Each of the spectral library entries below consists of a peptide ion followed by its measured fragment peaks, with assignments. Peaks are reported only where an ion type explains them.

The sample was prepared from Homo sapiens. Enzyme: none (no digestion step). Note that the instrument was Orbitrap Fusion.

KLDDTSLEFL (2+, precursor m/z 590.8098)
86.094, 56 [immonium L/I]
102.055, 39 [immonium E]
120.081, 502 [immonium F]
132.102, 137 [y(1)]
173.129, 11 [int(SL-CO)]
201.123, 12 [int(SL)]
214.191, 15 [a(2)]
279.171, 297 [y(2)]
357.213, 25 [b(3)]
390.204, 19 [y(3)-H2O]
408.213, 13 [y(3)]
451.726, 41 [b(8)^2+]
472.241, 25 [b(4)]
555.278, 20 [b(5)-H2O]
573.291, 31 [b(5)]
642.309, 42 [b(6)-H2O]
660.321, 51 [b(6)]
745.412, 31 [a(7)]
755.392, 21 [b(7)-H2O]
773.404, 165 [b(7)]
874.453, 22 [a(8)]
884.437, 68 [b(8)-H2O]
902.446, 1000 [b(8)]
1021.522, 37 [a(9)]
1031.500, 33 [b(9)-H2O]
1049.514, 681 [b(9)]
1180.611, 646 [parent]
Certainty: very high

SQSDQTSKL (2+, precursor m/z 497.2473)
84.081, 33 [immonium K-NH3]
86.096, 27 [immonium L/I]
101.071, 23 [immonium Q]
132.102, 18 [y(1)]
199.071, 14 [b(2)-NH3]
216.097, 114 [b(2)]
260.197, 18 [y(2)]
331.125, 13 [int(QSD)]
347.228, 21 [y(3)]
431.699, 15 [b(8)^2+]
432.171, 13 [int(SDQT)]
448.276, 19 [y(4)]
576.332, 12 [y(5)]
691.359, 21 [y(6)]
778.392, 315 [y(7)]
889.426, 15 [y(8)-NH3]
993.483, 1000 [parent]
Certainty: very high

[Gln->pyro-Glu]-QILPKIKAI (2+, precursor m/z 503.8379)
84.081, 18 [immonium K-NH3]
86.096, 182 [immonium L/I]
132.102, 27 [y(1)]
197.129, 20 [a(2)]
203.139, 14 [y(2)]
331.234, 19 [y(3)]
339.239, 22 [int(LPK)]
444.318, 10 [y(4)]
467.334, 15 [int(PKIK)]
538.373, 19 [int(PKIKA)]
669.466, 106 [y(6)]
676.440, 19 [b(6)]
875.572, 12 [b(8)]
1006.668, 1000 [parent]
Certainty: high
Alternatives: LHRRIKAI (very low)

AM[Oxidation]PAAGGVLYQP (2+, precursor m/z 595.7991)
86.096, 170 [immonium L/I]
101.071, 52 [immonium Q]
116.070, 454 [y(1)]
136.075, 434 [immonium Y]
219.080, 150 [b(2)]
226.119, 153 [y(2)-H2O]
227.103, 138 [y(2)-NH3]
240.134, 68 [int(PAA)]
244.129, 99 [y(2)]
285.155, 37 [int(AGGV)]
297.156, 79 [int(PAAG)]
354.177, 121 [int(PAAGG)]
387.169, 77 [b(4)]
407.193, 53 [y(3)]
453.245, 222 [int(PAAGGV)]
458.206, 90 [b(5)]
520.276, 67 [y(4)]
572.252, 56 [b(7)]
607.320, 83 [b(8)-CH4SO]
671.318, 525 [b(8)]
784.403, 578 [b(9)]
947.465, 945 [b(10)]
972.516, 231 [y(10)]
1075.525, 1000 [b(11)]
Certainty: very high

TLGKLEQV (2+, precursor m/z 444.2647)
84.044, 76 [immonium E-H2O]
84.081, 70 [immonium K-NH3]
86.096, 309 [immonium L/I]
101.071, 110 [immonium Q]
102.055, 32 [immonium E]
118.086, 86 [y(1)]
186.124, 85 [int(GK)]
187.144, 837 [a(2)]
197.129, 15 [b(2)-H2O]
215.139, 292 [b(2)]
228.135, 47 [y(2)-H2O]
229.119, 42 [y(2)-NH3]
240.098, 35 [int(EQ-H2O)]
243.134, 46 [int(LE)]
246.145, 31 [y(2)]
258.109, 15 [int(EQ)]
299.209, 53 [int(LGK)]
357.178, 12 [y(3)-H2O]
358.162, 22 [y(3)-NH3]
371.195, 24 [int(LEQ)]
375.189, 12 [y(3)]
400.257, 15 [b(4)]
412.294, 18 [int(LGKL)]
428.252, 61 [int(GKLE)]
435.256, 37 [parent-H2O^2+]
488.274, 11 [y(4)]
495.330, 16 [b(5)-H2O]
513.341, 18 [b(5)]
616.367, 16 [y(5)]
624.373, 12 [b(6)-H2O]
642.384, 80 [b(6)]
655.379, 18 [y(6)-H2O]
656.364, 177 [y(6)-NH3]
673.389, 1000 [y(6)]
753.417, 35 [b(7)-NH3]
769.449, 11 [y(7)-NH3]
770.441, 266 [b(7)]
786.473, 84 [y(7)]
887.517, 931 [parent]
Certainty: very high